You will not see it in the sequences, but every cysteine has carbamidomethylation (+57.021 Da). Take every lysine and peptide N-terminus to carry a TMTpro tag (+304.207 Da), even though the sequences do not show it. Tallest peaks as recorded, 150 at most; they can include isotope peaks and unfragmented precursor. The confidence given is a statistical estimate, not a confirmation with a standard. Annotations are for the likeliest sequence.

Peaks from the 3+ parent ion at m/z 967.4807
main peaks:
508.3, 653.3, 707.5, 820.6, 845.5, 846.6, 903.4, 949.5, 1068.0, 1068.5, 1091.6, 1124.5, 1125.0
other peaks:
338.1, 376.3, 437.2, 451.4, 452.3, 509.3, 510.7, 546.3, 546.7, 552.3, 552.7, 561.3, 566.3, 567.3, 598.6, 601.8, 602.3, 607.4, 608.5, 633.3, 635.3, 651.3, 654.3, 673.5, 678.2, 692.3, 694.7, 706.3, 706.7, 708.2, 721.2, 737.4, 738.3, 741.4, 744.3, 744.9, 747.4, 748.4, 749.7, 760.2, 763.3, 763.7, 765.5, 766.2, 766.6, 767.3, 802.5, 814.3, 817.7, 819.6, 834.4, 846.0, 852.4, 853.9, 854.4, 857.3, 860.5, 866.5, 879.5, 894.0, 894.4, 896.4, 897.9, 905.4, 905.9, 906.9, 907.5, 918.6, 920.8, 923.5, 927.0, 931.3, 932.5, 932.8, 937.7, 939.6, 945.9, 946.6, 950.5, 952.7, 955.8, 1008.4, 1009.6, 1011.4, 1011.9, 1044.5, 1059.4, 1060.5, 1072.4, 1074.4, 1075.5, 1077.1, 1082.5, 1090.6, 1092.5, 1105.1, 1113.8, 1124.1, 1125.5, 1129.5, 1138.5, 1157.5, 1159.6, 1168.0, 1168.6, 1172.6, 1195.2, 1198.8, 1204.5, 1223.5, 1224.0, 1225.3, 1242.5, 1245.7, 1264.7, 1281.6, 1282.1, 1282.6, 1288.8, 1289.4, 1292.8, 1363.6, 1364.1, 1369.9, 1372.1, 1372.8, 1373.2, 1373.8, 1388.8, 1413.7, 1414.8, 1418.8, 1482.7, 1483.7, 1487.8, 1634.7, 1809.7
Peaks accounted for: y2 (338.1), y4 (566.3), y4+i (567.3), y5-18 (635.3), y5 (653.3), y5+i (654.3), b4 (692.3), y11^2 (707.5), b13^2 (744.3), b5 (763.3), y6 (766.6), b6 (834.4), y7 (879.5), y15^2 (905.4), b18^2 (1068.5), b9 (1091.6), b9+i (1092.5), b19^2 (1125.0), b22^2 (1282.6), b13 (1487.8)
Plausible peptides: {"AGCVAAEGAPAEVFEEELLSEVYR": "90%"}
Modified residues: only the fixed ones; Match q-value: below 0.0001; Source protein: Heme ABC transporter, ATPase component HmuV (KY5_2272, A0A291Q674); Organism: Streptomyces formicae

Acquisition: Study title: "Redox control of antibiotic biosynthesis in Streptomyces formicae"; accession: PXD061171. organism=Streptomyces formicae. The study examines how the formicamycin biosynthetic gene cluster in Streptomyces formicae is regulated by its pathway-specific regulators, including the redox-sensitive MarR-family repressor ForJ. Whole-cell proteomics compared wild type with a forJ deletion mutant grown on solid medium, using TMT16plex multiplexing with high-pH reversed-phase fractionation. The sample: material: whole-cell biomass; medium: SFM agar; time: 5 days growth. Peptides were generated by digestion with trypsin. Acquired on Orbitrap Eclipse with CID. Fragment tolerance: 0.5 m/z.